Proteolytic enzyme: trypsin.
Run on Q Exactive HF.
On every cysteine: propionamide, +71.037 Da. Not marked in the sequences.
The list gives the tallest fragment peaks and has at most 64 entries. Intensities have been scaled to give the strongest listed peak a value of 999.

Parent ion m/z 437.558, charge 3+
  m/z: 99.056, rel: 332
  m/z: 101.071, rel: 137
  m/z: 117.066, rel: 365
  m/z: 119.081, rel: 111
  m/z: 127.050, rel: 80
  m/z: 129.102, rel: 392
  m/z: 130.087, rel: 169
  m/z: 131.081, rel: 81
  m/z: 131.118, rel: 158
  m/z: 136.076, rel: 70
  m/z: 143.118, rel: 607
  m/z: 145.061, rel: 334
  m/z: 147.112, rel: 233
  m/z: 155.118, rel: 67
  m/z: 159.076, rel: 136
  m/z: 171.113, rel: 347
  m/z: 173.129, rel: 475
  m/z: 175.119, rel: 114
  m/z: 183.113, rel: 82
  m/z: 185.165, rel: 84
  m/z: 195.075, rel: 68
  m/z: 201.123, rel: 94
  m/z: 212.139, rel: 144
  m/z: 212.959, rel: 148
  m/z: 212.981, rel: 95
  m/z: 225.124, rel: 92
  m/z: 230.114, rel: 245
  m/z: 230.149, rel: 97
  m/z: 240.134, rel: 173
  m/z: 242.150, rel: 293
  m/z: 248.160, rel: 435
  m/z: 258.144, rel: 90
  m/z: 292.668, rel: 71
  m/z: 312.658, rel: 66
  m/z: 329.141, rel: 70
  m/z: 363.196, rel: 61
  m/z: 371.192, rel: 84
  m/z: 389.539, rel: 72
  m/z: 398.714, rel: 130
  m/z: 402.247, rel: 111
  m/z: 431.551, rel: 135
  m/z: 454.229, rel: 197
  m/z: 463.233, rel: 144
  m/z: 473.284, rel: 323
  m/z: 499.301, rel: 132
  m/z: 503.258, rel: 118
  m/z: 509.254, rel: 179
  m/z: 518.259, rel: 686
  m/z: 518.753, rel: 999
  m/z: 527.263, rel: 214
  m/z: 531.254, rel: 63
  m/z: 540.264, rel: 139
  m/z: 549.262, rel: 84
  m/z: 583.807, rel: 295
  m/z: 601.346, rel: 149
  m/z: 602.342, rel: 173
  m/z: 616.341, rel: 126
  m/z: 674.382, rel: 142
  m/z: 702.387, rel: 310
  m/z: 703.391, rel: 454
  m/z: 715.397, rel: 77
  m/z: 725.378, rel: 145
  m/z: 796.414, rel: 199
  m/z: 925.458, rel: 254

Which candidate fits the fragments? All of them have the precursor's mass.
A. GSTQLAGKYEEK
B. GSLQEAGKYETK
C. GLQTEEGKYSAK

B, which is GSLQEAGKYETK. Count of matched b and y ions: 4 for A, 13 for B and 2 for C.

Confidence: 99%
Marked peaks:
ion	m/z
immonium Q	101.071
a2	117.066
b2-H2O	127.050
y1-H2O	129.102
y1-NH3	130.087
immonium Y	136.076
b2	145.061
y1	147.112
int. SL-CO	173.129
int. SL-H2O	183.113
int. SL	201.123
a3	230.149
b3-H2O	240.134
int. LQ	242.150
y2	248.160
b3	258.144
y6++	363.196
int. LQE	371.192
y10+++	389.539
y7++	398.714
p-H2O+++	431.551
y8-H2O++	454.229
y8++	463.233
y9-H2O++	518.259
y9-NH3++	518.753
y9++	527.263
y4	540.264
y10++	583.807
y6	725.378
y7	796.414
y8	925.458